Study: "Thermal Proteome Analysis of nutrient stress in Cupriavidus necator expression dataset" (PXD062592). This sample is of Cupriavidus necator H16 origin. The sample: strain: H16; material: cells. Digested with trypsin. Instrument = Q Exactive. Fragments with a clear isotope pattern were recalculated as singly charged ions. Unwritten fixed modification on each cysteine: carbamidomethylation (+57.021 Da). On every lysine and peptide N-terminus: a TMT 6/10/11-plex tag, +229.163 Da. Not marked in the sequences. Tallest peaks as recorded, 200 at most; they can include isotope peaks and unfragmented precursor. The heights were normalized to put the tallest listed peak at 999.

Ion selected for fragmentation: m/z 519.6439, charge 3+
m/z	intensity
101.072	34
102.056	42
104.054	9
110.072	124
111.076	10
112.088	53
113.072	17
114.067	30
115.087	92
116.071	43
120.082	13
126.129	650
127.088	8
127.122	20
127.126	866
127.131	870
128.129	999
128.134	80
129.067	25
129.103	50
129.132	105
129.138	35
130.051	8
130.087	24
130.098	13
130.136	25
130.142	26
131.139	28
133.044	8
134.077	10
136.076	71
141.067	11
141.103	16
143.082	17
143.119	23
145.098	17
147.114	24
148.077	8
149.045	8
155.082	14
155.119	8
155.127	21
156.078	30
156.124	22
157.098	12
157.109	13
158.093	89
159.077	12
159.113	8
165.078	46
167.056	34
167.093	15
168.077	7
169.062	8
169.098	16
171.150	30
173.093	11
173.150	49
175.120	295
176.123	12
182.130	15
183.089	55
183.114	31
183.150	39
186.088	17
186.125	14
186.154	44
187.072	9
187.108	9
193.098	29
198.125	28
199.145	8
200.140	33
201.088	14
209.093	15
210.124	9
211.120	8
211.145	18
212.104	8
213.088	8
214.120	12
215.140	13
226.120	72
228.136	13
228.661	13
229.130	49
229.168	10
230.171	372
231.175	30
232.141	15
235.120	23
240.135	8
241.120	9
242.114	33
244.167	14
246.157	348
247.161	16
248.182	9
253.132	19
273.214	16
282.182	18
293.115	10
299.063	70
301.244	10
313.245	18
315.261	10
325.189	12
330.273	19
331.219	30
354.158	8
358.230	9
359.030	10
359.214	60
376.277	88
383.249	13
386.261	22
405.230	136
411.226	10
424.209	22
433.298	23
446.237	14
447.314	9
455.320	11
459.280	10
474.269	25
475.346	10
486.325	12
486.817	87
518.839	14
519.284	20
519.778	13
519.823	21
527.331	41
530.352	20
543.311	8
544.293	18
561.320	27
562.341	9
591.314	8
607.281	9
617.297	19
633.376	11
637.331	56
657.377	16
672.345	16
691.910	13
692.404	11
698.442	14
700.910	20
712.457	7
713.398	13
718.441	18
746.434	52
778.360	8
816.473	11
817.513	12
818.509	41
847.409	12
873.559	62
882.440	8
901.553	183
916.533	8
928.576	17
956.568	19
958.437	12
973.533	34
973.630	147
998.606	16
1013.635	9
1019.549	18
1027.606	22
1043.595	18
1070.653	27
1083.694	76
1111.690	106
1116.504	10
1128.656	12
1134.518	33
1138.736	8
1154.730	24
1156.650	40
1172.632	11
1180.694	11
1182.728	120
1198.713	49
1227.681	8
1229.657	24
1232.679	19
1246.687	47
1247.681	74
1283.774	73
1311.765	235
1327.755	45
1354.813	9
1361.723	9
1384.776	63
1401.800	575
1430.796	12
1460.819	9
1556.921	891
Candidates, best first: {"EQGKPIAEAR": "70%", "EQGKPLAEAR": "30%"}
Mass alone cannot separate the I and L versions.
Identified fragments (first sequence): 175.120 y1 +R, 246.157 y2 +A, 446.237 y4 +AE, 1013.635 y7 +KPI, 1070.653 y8 +G, 1198.713 y9 +Q, 359.214 b1 +E, 544.293 b3 +QG, 901.553 b4 +K, 998.606 b5 +P, 1111.690 b6 +I, 1182.728 b7 +A, 1311.765 b8 +E, 691.910 b9++ +A, 157.109 y1-H2O, 158.093 y1-NH3, 229.130 y2-NH3, 1180.694 y9-H2O, 331.219 a1, 459.280 a2, 873.559 a4, 1083.694 a6, 1154.730 a7, 1283.774 a8, 1556.921 parent, 282.182 internal PIA, 411.226 internal PIAE, 101.072 Q immonium, 102.056 E immonium, 112.088 R-NH3 immonium, 230.171 tag ion, 126.129 tag reporter, 127.122 tag reporter, 127.126 tag reporter, 127.131 tag reporter, 128.129 tag reporter, 128.134 tag reporter, 129.132 tag reporter, 129.138 tag reporter, 130.136 tag reporter, 130.142 tag reporter, 131.139 tag reporter, 176.123 y1 13C, 231.175 tag ion 13C, 247.161 y2 13C